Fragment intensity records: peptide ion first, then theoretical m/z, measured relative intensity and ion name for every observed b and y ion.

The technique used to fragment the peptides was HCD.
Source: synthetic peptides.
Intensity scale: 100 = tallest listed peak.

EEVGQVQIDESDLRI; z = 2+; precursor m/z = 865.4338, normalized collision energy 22
259.092; 30% "b2"
288.203; 19% "y2"
358.161; 19% "b3"
401.287; 19% "y3"
415.182; 4% "b4"
516.314; 7% "y4"
543.241; 26% "b5"
603.346; 19% "y5"
642.309; 33% "b6"
658.346; 7% "y11(2+)"
686.857; 15% "y12(2+)"
732.389; 19% "y6"
736.391; 67% "y13(2+)"
770.368; 15% "b7"
799.886; 22% "b14(2+)"
847.416; 81% "y7"
883.452; 19% "b8"
960.500; 52% "y8"
998.479; 4% "b9"
1088.558; 100% "y9"
1127.521; 4% "b10"
1187.627; 52% "y10"
1315.685; 11% "y11"
1329.580; 4% "b12"
1372.707; 30% "y12"
1471.775; 4% "y13"

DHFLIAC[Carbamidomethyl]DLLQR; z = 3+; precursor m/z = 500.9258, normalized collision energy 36
175.119; 27% "y1"
253.093; 45% "b2"
303.178; 29% "y2"
400.162; 100% "b3"
402.705; 2% "y6(2+)"
416.262; 67% "y3"
513.246; 88% "b4"
529.346; 50% "y4"
626.330; 38% "b5"
644.373; 54% "y5"
697.367; 16% "b6"
804.403; 24% "y6"
875.440; 11% "y7"
972.424; 8% "b8"

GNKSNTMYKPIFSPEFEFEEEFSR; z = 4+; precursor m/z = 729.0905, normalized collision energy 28
175.119; 20% "y1"
262.151; 27% "y2"
387.199; 6% "b4"
409.219; 40% "y3"
472.211; 13% "y7(2+)"
501.242; 6% "b5"
538.262; 41% "y4"
565.612; 6% "b15(3+)"
602.289; 10% "b6"
657.649; 4% "b17(3+)"
667.305; 91% "y5"
691.350; 10% "b12(2+)"
733.330; 13% "b7"
734.866; 37% "b13(2+)"
796.347; 84% "y6"
847.914; 84% "b15(2+)"
896.393; 24% "b8"
921.448; 21% "b16(2+)"
943.416; 100% "y7"
945.433; 17% "y15(2+)"
985.969; 47% "b17(2+)"
1024.488; 7% "b9"
1059.504; 7% "b18(2+)"
1072.458; 29% "y8"
1219.527; 16% "y9"
1234.625; 10% "b11"
1381.693; 6% "b12"
1468.725; 7% "b13"

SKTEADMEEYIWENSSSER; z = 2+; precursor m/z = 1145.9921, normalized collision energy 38
175.119; 41% "y1"
216.134; 64% "b2"
304.162; 4% "y2"
317.182; 26% "b3"
391.194; 10% "y3"
446.225; 7% "b4"
478.226; 18% "y4"
517.262; 8% "b5"
565.258; 23% "y5"
632.289; 15% "b6"
679.301; 55% "y6"
763.329; 2% "b7"
808.343; 45% "y7"
892.372; 4% "b8"
994.422; 100% "y8"
1021.414; 6% "b9"
1107.506; 49% "y9"
1184.478; 3% "b10"
1270.570; 38% "y10"
1399.612; 25% "y11"
1528.655; 17% "y12"
1659.696; 10% "y13"
1774.722; 3% "y14"

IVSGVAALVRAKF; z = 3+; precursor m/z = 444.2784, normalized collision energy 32
166.086; 15% "y1"
213.160; 37% "b2"
294.181; 7% "y2"
365.218; 3% "y3"
367.240; 12% "y6(2+)"
402.758; 9% "y7(2+)"
438.277; 29% "y8(2+)"
487.811; 7% "y9(2+)"
516.322; 6% "y10(2+)"
521.319; 15% "y4"
559.838; 22% "y11(2+)"
598.356; 2% "b7"
609.372; 5% "y12(2+)"
620.388; 35% "y5"
733.472; 52% "y6"
804.509; 75% "y7"
875.546; 100% "y8"
974.615; 3% "y9"
1031.636; 6% "y10"
1118.668; 4% "y11"

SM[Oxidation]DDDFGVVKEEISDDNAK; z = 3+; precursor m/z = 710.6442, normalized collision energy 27
147.113; 4% "y1"
218.150; 2% "y2"
235.075; 19% "b2"
332.193; 4% "y3"
350.102; 6% "b3"
447.220; 7% "y4"
465.129; 2% "b4"
562.247; 4% "y5"
574.775; 15% "y10(2+)"
580.156; 4% "b5"
620.264; 1% "b11(2+)"
624.309; 13% "y11(2+)"
649.279; 19% "y6"
673.844; 3% "y12(2+)"
684.785; 4% "b12(2+)"
702.354; 26% "y13(2+)"
727.224; 1% "b6"
762.363; 12% "y7"
775.888; 19% "y14(2+)"
784.245; 2% "b7"
833.402; 12% "y15(2+)"
890.915; 20% "y16(2+)"
891.405; 21% "y8"
948.429; 100% "y17(2+)"
982.382; 2% "b9"
1020.448; 12% "y9"
1021.947; 2% "y18(2+)"
1148.543; 6% "y10"
1239.520; 1% "b11"
1247.611; 4% "y11"

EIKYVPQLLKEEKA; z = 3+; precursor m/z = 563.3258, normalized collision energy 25
243.134; 12% "b2"
347.193; 25% "y3"
415.753; 12% "y7(2+)"
429.740; 12% "b7(2+)"
528.308; 100% "y9(2+)"
577.843; 25% "y10(2+)"
604.330; 38% "y5"
633.361; 12% "b5"
659.374; 50% "y11(2+)"
717.414; 38% "y6"
723.422; 75% "y12(2+)"
735.914; 12% "b12(2+)"
830.498; 25% "y7"
858.472; 12% "b7"

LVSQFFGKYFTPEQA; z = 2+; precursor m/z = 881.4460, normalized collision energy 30
213.160; 30% "b2"
218.114; 44% "y2"
300.192; 5% "b3"
347.156; 5% "y3"
428.250; 7% "b4"
444.209; 100% "y4"
545.257; 21% "y5"
575.319; 12% "b5"
692.325; 2% "y6"
722.387; 6% "b6"
772.893; 1% "b13(2+)"
779.409; 4% "b7"
907.504; 4% "b8"
983.483; 4% "y8"
1040.505; 14% "y9"
1070.567; 12% "b9"
1187.573; 16% "y10"
1217.635; 11% "b10"
1318.683; 23% "b11"
1334.642; 8% "y11"
1544.778; 4% "b13"
1549.732; 5% "y13"

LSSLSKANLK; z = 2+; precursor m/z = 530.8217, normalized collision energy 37
147.113; 31% "y1"
201.123; 44% "b2"
260.197; 11% "y2"
288.155; 13% "b3"
330.706; 9% "y6(2+)"
374.240; 20% "y3"
387.248; 14% "y7(2+)"
430.764; 34% "y8(2+)"
445.277; 46% "y4"
474.280; 49% "y9(2+)"
573.372; 27% "y5"
660.404; 100% "y6"
687.404; 5% "b7"
773.488; 31% "y7"
801.446; 13% "b8"
860.520; 51% "y8"
914.531; 1% "b9"
947.552; 40% "y9"

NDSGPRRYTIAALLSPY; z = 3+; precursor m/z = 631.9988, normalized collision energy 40
182.081; 6% "y1"
230.077; 3% "b2"
279.134; 100% "y2"
366.166; 6% "y3"
392.196; 1% "b7(2+)"
524.252; 2% "b9(2+)"
580.794; 2% "b10(2+)"
616.313; 10% "b11(2+)"
651.831; 32% "b12(2+)"
708.373; 30% "b13(2+)"
764.915; 10% "b14(2+)"
808.431; 6% "b15(2+)"

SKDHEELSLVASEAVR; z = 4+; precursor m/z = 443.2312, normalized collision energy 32
175.119; 38% "y1"
216.134; 2% "b2"
274.187; 19% "y2"
281.153; 7% "y5(2+)"
299.135; 2% "b5(2+)"
316.672; 2% "y6(2+)"
345.224; 86% "y3"
363.656; 6% "b6(2+)"
380.196; 3% "b10(3+)"
420.198; 15% "b7(2+)"
463.714; 45% "b8(2+)"
468.220; 5% "b4"
474.267; 51% "y4"
520.256; 50% "b9(2+)"
561.299; 100% "y5"
569.791; 11% "b10(2+)"
597.263; 5% "b5"
605.309; 2% "b11(2+)"
632.336; 68% "y6"
726.305; 9% "b6"
731.405; 2% "y7"
839.389; 10% "b7"
926.421; 29% "b8"
1039.505; 19% "b9"
1138.574; 1% "b10"

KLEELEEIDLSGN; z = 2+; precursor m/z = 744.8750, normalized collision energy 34
133.061; 100% "y1"
190.082; 50% "y2"
242.186; 5% "b2"
277.114; 43% "y3"
371.229; 13% "b3"
390.198; 6% "y4"
436.224; 5% "b7(2+)"
500.271; 12% "b4"
505.225; 5% "y5"
613.356; 19% "b5"
742.398; 18% "b6"
871.441; 41% "b7"
984.525; 22% "b8"
1099.552; 59% "b9"
1212.636; 9% "b10"
1299.668; 4% "b11"

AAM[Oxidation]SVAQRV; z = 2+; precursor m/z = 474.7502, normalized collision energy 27
143.081; 15% "b2"
274.187; 9% "y2"
290.117; 26% "b3"
377.149; 9% "b4"
402.246; 15% "y3"
403.713; 49% "y7(2+)"
416.211; 3% "b8(2+)"
439.232; 12% "y8(2+)"
473.283; 100% "y4"
476.217; 6% "b5"
547.254; 1% "b6"
572.352; 31% "y5"
659.383; 97% "y6"
675.313; 1% "b7"
806.419; 26% "y7"

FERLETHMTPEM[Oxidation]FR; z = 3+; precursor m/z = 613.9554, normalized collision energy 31
175.119; 11% "y1"
322.187; 2% "y2"
348.163; 27% "y5(2+)"
398.687; 2% "y6(2+)"
433.219; 2% "b3"
457.230; 100% "b7(2+)"
469.223; 7% "y3"
522.750; 35% "b8(2+)"
532.736; 7% "y8(2+)"
573.274; 50% "b9(2+)"
583.260; 8% "y9(2+)"
598.265; 8% "y4"
675.346; 30% "b5"
686.322; 2% "b11(2+)"
695.318; 86% "y5"
776.394; 49% "b6"
796.366; 48% "y6"
913.453; 39% "b7"
927.406; 34% "y7"